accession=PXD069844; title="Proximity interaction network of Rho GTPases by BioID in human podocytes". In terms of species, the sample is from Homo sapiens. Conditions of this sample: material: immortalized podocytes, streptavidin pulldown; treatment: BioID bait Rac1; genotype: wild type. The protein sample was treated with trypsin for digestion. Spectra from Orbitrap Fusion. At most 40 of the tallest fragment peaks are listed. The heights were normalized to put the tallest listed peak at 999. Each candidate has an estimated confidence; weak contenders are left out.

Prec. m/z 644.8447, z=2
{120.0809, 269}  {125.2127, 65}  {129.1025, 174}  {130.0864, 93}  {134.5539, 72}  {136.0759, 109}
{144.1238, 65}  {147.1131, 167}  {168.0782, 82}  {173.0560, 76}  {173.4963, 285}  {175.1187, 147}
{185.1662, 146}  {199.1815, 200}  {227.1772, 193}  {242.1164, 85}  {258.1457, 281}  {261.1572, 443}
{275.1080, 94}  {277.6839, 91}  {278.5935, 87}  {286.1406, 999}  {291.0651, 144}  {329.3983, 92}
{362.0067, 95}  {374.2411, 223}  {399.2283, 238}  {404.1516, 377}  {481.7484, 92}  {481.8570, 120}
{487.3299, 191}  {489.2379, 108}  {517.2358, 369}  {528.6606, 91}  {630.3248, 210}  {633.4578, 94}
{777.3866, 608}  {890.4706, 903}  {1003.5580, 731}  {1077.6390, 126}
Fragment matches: 129.1025 -> y1-H2O; 130.0864 -> y1-NH3; 147.1131 -> y1; 173.0560 -> b2; 199.1815 -> int. II-CO; 227.1772 -> int. II; 258.1457 -> a3; 261.1572 -> y2; 275.1080 -> int. LC(cm); 286.1406 -> b3; 291.0651 -> int. C(cm)E; 374.2411 -> y3; 399.2283 -> b4; 404.1516 -> int. LC(cm)E; 487.3299 -> y4; 517.2358 -> int. ILC(cm)E; 777.3866 -> y6; 890.4706 -> y7; 1003.5580 -> y8
Best match: DGIILC(cm)ELINK, secure
Modified residues: carboxymethylation on C6 | Precursor error: +0.3 ppm | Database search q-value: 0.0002 | Source protein: Calponin-3 (CNN3, Q15417) | Position in protein: 54-64 | Organism: Homo sapiens | Order not shown by the fragments: D1-G2, C6-E7